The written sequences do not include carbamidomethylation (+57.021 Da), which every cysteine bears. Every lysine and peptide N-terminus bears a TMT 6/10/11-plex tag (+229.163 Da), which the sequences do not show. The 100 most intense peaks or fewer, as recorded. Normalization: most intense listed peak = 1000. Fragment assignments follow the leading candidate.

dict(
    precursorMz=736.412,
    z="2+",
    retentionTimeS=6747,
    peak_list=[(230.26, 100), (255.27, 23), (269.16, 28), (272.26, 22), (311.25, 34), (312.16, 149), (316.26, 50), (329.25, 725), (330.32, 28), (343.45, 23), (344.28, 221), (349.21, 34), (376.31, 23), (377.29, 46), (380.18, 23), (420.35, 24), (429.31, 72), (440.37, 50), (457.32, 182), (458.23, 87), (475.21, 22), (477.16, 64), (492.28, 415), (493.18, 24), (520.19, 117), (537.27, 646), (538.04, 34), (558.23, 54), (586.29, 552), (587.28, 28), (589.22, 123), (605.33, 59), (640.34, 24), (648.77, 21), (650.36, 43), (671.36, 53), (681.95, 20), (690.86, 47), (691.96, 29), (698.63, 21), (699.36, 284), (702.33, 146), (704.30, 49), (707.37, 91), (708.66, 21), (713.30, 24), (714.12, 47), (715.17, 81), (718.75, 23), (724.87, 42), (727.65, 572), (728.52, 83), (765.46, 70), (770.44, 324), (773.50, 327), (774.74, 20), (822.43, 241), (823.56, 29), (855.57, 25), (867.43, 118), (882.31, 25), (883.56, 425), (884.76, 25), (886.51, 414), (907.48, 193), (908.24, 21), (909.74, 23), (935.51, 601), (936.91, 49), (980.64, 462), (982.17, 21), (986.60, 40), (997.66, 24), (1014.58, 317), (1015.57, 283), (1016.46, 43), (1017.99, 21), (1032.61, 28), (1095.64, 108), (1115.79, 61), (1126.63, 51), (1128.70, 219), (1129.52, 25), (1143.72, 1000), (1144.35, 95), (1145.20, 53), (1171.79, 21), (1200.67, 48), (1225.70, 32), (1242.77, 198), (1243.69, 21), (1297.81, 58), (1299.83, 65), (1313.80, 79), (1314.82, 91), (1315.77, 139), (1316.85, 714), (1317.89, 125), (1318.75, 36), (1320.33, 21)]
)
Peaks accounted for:
* 329.25 = y3
* 458.23 = y4
* 589.22 = y5
* 702.33 = y6
* 773.50 = y7
* 886.51 = y8
* 1015.57 = y9
* 1128.70 = y10
* 344.28 = b1
* 457.32 = b2
* 586.29 = b3
* 699.36 = b4
* 770.44 = b5
* 883.56 = b6
* 1014.58 = b7
* 1143.72 = b8
* 1297.81 = b10
* 311.25 = y3-H2O
* 312.16 = y3-NH3
* 1126.63 = b8-NH3
* 316.26 = a1
* 429.31 = a2
* 671.36 = a4
* 855.57 = a6
* 986.60 = a7
* 727.65 = parent-H2O(2+)
* 587.28 = b3+i
* 1016.46 = y9+i
* 1129.52 = y10+i
Top candidate: NLEIALMEPGR 99%
Mods: only the fixed ones; Molecular formula: C61[13C]4H111N16[15N]O19S; Theoretical neutral mass: 1470.8067 Da; Explained intensity: 52%; Bonds covered: 9 of 10; Species: Paratrimastix pyriformis; Precursor neutral mass: 1470.809 Da

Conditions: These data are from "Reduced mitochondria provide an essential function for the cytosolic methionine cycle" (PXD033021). Species of origin: Paratrimastix pyriformis. Recorded for this sample: material: cells; tmt channels: differential centrifugation subcellular fractions (LOPIT). The protein sample was treated with trypsin for digestion. Measured on Orbitrap Fusion (CID). Fragments were measured at unit resolution, so match them within 0.5 m/z.